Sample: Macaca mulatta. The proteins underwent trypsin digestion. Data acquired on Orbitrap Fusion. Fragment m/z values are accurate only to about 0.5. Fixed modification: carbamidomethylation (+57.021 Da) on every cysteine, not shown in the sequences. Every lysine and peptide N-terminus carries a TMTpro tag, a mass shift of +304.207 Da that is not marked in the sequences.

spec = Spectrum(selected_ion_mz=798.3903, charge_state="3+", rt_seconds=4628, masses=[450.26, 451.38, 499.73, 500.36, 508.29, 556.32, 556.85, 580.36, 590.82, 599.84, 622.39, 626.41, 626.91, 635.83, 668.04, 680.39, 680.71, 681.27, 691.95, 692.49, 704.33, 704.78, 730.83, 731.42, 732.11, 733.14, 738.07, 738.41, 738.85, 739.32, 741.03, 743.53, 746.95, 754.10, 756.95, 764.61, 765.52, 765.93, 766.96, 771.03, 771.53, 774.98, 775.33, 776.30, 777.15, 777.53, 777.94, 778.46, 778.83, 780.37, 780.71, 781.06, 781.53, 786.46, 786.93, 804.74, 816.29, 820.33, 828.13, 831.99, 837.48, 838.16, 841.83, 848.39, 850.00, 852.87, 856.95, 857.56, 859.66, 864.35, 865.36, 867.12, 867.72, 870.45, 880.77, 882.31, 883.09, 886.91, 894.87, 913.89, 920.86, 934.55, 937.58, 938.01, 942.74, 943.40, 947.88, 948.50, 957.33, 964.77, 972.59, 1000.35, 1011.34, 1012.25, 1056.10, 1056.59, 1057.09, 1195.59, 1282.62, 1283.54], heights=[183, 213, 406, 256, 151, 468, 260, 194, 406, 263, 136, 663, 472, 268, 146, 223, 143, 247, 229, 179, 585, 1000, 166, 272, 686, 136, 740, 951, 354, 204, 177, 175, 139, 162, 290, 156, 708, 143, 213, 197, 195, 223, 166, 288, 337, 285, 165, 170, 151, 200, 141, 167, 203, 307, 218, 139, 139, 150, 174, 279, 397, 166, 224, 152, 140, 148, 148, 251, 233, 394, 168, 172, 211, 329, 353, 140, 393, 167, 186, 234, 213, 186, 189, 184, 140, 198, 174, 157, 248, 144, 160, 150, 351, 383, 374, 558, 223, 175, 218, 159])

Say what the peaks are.
777.15 = y7, 864.35 = y8 +S, 1011.34 = y9 +M(ox), 1195.59 = y11 +AL, 1282.62 = y12 +S, 786.46 = b4, 499.73 = b6(2+) +LV, 556.32 = b7(2+) +L, 691.95 = b10(2+) +SAL, 765.52 = b11(2+) +M(ox), 1056.10 = b17(2+), 704.33 = b17(3+), 738.41 = b18(3+) +T, 865.36 = y8 13C, 1283.54 = y12 13C

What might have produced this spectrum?
CSPHLVLSALM(ox)SDNHGATY
P(correct): 0.99

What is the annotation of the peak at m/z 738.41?
The peak at m/z 738.41 is the ion b18(3+), which here means the first 18 residues (CSPHLVLSALMSDNHGAT), charge 3+.